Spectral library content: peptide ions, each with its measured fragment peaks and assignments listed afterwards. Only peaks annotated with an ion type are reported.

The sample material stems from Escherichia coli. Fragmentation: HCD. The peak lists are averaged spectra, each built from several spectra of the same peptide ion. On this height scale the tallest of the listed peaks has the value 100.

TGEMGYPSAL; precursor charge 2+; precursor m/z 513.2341
132.102 [100.00] = y1
136.076 [84.97] = imm. Y
387.223 [64.07] = y4
159.077 [63.59] = b2
288.119 [45.10] = b3
185.128 [42.17] = y2-H2O
203.139 [39.14] = y2
621.233 [31.67] = b6-H2O
131.082 [28.10] = a2
639.247 [23.74] = b6
611.253 [17.83] = a6
Certainty: 0.99